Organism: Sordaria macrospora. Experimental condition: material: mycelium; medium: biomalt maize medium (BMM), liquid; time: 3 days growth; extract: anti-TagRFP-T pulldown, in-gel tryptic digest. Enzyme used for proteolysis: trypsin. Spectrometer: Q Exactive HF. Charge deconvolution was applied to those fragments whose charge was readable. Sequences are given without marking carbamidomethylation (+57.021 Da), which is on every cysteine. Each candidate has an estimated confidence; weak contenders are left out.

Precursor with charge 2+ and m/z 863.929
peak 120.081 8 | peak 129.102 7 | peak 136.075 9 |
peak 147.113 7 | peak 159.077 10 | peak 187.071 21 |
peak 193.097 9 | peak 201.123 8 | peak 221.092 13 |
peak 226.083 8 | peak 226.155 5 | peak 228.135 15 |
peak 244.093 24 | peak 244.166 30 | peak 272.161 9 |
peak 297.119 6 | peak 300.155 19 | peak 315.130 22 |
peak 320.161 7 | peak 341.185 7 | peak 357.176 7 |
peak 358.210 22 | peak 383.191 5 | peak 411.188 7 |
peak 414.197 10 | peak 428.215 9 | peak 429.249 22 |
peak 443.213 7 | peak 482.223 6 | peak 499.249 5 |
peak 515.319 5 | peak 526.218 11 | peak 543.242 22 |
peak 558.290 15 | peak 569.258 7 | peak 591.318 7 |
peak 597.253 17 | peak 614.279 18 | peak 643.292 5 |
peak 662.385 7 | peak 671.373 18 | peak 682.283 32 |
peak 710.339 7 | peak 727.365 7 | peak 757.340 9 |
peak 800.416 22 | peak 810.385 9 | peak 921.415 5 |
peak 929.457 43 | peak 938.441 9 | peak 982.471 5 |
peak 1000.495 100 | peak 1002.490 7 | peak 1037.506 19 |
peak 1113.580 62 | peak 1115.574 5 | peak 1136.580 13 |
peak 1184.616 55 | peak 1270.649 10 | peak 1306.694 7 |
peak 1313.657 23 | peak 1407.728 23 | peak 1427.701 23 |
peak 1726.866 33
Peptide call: DALNEALAEELEANPK, probability 99%
Chemical formula: C73H119N19O29
Share of listed intensity explained: 71%
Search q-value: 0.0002
Source protein: Pyruvate dehydrogenase E1 component subunit beta (SMACR_01215, A0A8S8ZN94)
Location: 56-71
Neutral mass: 1725.843 Da
Peak assignments:
147.113	y1
244.166	y2
358.210	y3
429.249	y4
558.290	y5
671.373	y6
800.416	y7
929.457	y8
1000.495	y9
1113.580	y10
1184.616	y11
1313.657	y12
1427.701	y13
187.071	b2
300.155	b3
414.197	b4
543.242	b5
614.279	b6
727.365	b7
129.102	y1-18
226.155	y2-18
341.185	y3-17
526.218	b5-17
597.253	b6-17
710.339	b7-17
159.077	a2
272.161	a3
226.083	int(NE-18)
228.135	int(LN)
244.093	int(NE)
297.119	int(NEA-18)
315.130	int(NEA)
357.176	int(LNE)
428.215	int(ALNE)
443.213	int(LAEE)